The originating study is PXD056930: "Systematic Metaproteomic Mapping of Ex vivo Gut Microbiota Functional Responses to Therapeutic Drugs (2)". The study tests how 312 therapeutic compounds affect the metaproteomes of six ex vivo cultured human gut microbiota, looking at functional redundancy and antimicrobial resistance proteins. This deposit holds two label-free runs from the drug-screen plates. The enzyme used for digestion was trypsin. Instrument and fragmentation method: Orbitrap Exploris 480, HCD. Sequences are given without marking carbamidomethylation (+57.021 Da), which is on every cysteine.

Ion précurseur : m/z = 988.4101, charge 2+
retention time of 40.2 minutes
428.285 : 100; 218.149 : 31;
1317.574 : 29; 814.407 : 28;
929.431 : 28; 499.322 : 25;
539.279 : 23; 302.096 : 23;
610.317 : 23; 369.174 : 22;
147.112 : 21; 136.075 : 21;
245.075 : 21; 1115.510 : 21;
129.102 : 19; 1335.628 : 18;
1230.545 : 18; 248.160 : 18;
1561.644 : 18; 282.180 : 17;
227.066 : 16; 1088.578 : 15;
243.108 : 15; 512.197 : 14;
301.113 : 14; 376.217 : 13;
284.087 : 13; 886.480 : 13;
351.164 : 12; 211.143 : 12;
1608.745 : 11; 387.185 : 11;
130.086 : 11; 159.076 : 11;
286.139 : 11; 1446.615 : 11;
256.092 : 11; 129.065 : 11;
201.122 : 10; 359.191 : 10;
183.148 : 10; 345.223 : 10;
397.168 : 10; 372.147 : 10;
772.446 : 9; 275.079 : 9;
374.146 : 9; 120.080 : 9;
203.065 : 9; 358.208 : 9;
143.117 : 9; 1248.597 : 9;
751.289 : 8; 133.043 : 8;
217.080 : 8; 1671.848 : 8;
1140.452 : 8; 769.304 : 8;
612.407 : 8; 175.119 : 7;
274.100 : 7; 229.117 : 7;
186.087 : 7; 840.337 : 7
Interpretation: EDGLDESDWDGFAYQTK
Est. probability: 99%
Mods: none; Elemental formula: C86H118N20O34; Monoisotopic mass: 1974.8119 Da; Error: -3.2 ppm; Explained intensity: 49%; Backbone bonds with an ion: 14 of 16; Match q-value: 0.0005; Order taken from the database: E1-D2, G11-F12
Peak assignments: 147.112 [y1] | 248.160 [y2] | 376.217 [y3] | 539.279 [y4] | 610.317 [y5] | 814.407 [y7] | 929.431 [y8] | 1115.510 [y9] | 1230.545 [y10] | 1317.574 [y11] | 1446.615 [y12] | 1561.644 [y13] | 245.075 [b2] | 302.096 [b3] | 129.102 [y1-H2O] | 130.086 [y1-NH3] | 358.208 [y3-H2O] | 359.191 [y3-NH3] | 227.066 [b2-H2O] | 284.087 [b3-H2O] | 397.168 [b4-H2O] | 512.197 [b5-H2O] | 217.080 [a2] | 274.100 [a3] | 201.122 [int LD-CO] | 203.065 [int SD] | 229.117 [int LD] | 286.139 [int DGL] | 120.080 [F immonium] | 136.075 [Y immonium]